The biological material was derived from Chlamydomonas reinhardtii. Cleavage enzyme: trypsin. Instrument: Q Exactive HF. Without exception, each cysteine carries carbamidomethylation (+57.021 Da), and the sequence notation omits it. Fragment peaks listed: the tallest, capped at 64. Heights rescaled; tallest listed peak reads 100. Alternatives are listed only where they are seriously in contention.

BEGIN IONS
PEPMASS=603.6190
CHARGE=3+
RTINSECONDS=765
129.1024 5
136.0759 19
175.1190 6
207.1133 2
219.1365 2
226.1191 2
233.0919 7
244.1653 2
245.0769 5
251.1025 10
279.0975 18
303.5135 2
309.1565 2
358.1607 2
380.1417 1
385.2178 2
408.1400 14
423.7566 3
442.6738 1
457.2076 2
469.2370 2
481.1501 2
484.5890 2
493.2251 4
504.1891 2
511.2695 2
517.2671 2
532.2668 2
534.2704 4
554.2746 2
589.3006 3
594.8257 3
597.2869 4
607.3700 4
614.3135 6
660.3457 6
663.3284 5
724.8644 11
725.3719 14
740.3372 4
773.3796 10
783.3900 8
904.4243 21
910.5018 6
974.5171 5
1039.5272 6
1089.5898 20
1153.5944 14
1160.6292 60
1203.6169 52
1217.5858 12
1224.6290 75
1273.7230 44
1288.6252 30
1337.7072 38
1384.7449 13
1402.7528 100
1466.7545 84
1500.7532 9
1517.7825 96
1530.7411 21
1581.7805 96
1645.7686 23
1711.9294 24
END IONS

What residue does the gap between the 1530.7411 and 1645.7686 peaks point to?
The two peaks differ by 115.0275; this matches aspartate (D), residue mass 115.0269.

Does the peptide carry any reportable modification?
Yes. On the peptide: oxidation on M8 and oxidation on M11.

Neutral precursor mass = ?
(m/z − 1.00728) × 3 = 1807.835 Da.

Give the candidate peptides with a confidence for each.
YDEIANEM[Oxidation]RHM[Oxidation]LVR - high, 99%

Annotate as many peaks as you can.
1581.7805 y13-CH4SO, 1466.7545 y12-CH4SO, 1224.6290 y10-CH4SO, 1337.7072 y11-CH4SO, 1288.6252 y10, 1645.7686 y13, 1530.7411 y12, 136.0759 Y immonium, 279.0975 b2, 1153.5944 y9-CH4SO, 408.1400 b3, 1217.5858 y9, 251.1025 a2, 910.5018 y7-CH4SO, 175.1190 y1, 607.3700 y5-CH4SO, 380.1417 a3

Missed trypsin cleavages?
1 in total, after R9.

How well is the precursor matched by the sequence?
Referenced to the computed m/z of 603.6188, the error is +0.3 ppm.

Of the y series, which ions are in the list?
y1, y9, y10, y12 and y13.